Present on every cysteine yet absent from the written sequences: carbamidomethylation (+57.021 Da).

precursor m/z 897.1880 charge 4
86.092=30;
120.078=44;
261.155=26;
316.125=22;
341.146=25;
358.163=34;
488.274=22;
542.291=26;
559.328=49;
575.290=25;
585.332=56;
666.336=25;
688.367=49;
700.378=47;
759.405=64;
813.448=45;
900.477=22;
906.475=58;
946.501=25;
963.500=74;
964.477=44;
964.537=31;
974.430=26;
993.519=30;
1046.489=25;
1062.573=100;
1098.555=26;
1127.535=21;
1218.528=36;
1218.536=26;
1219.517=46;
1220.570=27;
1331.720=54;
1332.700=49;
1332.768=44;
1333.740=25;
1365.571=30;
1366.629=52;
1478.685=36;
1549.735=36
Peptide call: KPVN(+0.98)SWTCEDFLAVDESFQPTAVGFAEALNNK
Estimated probability: 0.80
Other possibilities: none in contention
Measured neutral mass: 3584.723 Da
Assignments:
120.08 F immonium
261.16 y2
488.27 y4
542.29 y5-NH3
559.33 y5
688.37 y6
759.41 y7
906.48 y8
963.50 y9
974.43 b8
1062.57 y10
1218.53 b10
1218.54 b21-NH3^2+
1331.72 y13
1365.57 b11
1478.69 b12
1549.74 b28^2+

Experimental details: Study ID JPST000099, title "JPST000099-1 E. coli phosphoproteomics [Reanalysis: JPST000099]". The sample analysed here came from Escherichia coli. Conditions of this sample: extract: phosphopeptide enrichment. The protease here was trypsin. The mass spectrometer was TripleTOF 5600.